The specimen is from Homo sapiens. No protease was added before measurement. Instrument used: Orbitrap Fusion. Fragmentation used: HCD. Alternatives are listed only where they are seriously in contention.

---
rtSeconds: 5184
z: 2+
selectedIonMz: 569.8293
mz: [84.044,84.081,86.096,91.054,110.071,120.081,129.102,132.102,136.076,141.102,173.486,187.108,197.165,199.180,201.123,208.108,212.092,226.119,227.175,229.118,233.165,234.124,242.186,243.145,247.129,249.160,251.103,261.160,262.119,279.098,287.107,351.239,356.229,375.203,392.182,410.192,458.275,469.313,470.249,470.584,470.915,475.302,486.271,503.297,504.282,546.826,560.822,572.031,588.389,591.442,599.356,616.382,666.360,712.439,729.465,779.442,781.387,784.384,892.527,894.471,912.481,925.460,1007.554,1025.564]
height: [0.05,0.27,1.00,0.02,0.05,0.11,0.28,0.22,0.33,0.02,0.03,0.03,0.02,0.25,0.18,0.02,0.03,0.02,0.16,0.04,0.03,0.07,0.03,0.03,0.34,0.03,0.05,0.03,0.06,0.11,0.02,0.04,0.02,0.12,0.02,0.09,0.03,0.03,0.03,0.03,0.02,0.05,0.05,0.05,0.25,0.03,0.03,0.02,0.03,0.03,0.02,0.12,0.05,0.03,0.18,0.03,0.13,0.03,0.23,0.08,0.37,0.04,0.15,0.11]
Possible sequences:
1. ILKNFLYDI	firm, 99%
Molecular formula: C56H87N11O14 | Calculated monoisotopic mass: 1137.6434 Da | Share of listed intensity explained: 78% | Cleavages seen: 8 of 8 | Organism: Homo sapiens | Neutral mass: 1137.644 Da | Order taken from the database: none
Peaks accounted for: y_1+ 132.102 | y_2+ 247.129 | y_3+ 410.192 | y_6+ 784.384 | y_7+ 912.481 | y_8+ 1025.564 | b_2+ 227.175 | b_4+ 469.313 | b_5+ 616.382 | b_6+ 729.465 | b_7+ 892.527 | b_8+ 1007.554 | b_8++ 504.282 | y_2-H2O+ 229.118 | y_3-H2O+ 392.182 | y_7-H2O+ 894.471 | b_5-NH3+ 599.356 | b_6-NH3+ 712.439 | b_6-H2O++ 356.229 | a_2+ 199.180 | a_5+ 588.389 | parent-H2O++ 560.822 | int(FL-CO) 233.165 | int(NF-CO) 234.124 | int(LK) 242.186 | int(KN) 243.145 | int(YD-CO) 251.103 | int(FL) 261.160 | int(NF) 262.119 | int(YD) 279.098 | int(NFL) 375.203 | int(LKNF) 503.297 | imm K-NH3 84.081 | imm L/I 86.096 | imm F 120.081 | imm Y 136.076